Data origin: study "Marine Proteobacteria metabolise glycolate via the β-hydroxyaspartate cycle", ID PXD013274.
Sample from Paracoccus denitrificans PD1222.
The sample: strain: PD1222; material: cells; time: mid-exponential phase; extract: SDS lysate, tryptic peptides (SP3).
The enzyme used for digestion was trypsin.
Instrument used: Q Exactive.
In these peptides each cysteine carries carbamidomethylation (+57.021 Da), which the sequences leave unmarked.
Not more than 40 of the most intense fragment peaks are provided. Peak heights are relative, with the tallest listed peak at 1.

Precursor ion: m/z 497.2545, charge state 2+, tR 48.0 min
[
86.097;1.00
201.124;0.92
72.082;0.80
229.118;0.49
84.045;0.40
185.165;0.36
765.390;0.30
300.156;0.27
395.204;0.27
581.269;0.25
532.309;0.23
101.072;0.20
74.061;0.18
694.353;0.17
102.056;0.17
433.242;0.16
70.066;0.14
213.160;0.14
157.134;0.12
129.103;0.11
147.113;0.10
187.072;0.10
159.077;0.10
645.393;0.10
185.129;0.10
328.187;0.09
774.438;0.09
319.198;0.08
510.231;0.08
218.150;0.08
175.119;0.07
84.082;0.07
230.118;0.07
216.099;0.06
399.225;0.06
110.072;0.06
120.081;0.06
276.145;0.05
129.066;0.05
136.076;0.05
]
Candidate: DIALADYGR [very strong]
Molecular formula: C43H68N12O15 | Calculated monoisotopic mass: 992.4927 Da | Precursor mass error: +1.7 ppm | Cleavages seen: 6 of 8 | Protein: Adenosylhomocysteinase (ahcY, A1B5H5) | Protein positions: 8-16 | Protein's organism: Paracoccus denitrificans | Order taken from the database: D1-I2, Y7-G8
Peak annotations:
| m/z | ion |
|---|---|
| 86.097 | imm. L/I |
| 136.076 | imm. Y |
| 157.134 | internal IA-CO |
| 159.077 | internal AD-CO |
| 175.119 | y1 |
| 185.129 | internal IA |
| 187.072 | internal AD |
| 201.124 | a2 |
| 229.118 | b2 |
| 300.156 | b3 |
| 395.204 | y3 |
| 510.231 | y4 |
| 581.269 | y5 |
| 694.353 | y6 |
| 765.390 | y7 |
Likely interfering peptide: VLDASTQEIVNTAK/3 at m/z 496.93, with y1 147.113, b2 213.160, y2 218.150, y3 319.198, b3 328.187, b4 399.225, y4 433.242, y5 532.309, y6 645.393, y7 774.438